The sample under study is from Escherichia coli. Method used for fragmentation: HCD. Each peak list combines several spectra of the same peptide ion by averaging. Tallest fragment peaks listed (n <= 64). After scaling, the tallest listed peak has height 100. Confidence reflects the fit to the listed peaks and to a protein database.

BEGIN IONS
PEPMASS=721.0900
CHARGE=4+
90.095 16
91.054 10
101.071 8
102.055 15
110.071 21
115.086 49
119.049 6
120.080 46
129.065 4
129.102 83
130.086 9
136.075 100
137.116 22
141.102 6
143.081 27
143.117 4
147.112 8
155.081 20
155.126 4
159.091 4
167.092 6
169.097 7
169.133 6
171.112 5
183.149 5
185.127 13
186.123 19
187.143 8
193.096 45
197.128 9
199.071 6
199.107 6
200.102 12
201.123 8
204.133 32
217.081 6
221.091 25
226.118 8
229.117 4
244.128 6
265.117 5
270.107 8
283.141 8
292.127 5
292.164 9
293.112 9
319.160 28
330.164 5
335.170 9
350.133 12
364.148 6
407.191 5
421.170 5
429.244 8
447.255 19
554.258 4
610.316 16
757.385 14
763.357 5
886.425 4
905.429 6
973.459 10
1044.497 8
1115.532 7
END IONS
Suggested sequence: AAGYELGKDITLAM(+57.02)DC(+57.02)AASEFYKDGK
Probability: 65%
Not ruled out: AAGYELGK(+57.02)DITLAMDC(+57.02)AASEFYKDGK, 15%; AAGYELGKDITLAMD(+57.02)C(+57.02)AASEFYKDGK, 10%
Protein's organism: Escherichia coli
Peak identities (top candidate): 147.112 is y1 +K | 204.133 is y2 +G | 319.160 is y3 +D | 447.255 is y4 +K | 610.316 is y5 +Y | 757.385 is y6 +F | 886.425 is y7 +E | 973.459 is y8 +S | 1044.497 is y9 +A | 1115.532 is y10 +A | 143.081 is b2 +AA | 200.102 is b3 +G | 905.429 is b9 | 129.102 is y1-H2O | 130.086 is y1-NH3 | 186.123 is y2-H2O | 429.244 is y4-H2O | 115.086 is a2 | 101.071 is AG-CO internal | 129.065 is AG internal | 143.117 is LG-CO internal | 171.112 is LG internal | 185.127 is LA internal | 193.096 is GY-CO internal | 199.071 is SE-H2O internal | 201.123 is DI-CO internal | 217.081 is SE internal | 221.091 is GY internal | 229.117 is DI internal | 244.128 is KD internal | 265.117 is YE-CO internal | 292.127 is AGY internal | 292.164 is YK internal | 293.112 is YE internal | 330.164 is DIT internal | 350.133 is GYE internal | 364.148 is SEF internal | 407.191 is YKD internal | 421.170 is AGYE internal | 554.258 is FYKD internal | 102.055 is imm E | 120.080 is imm F | 136.075 is imm Y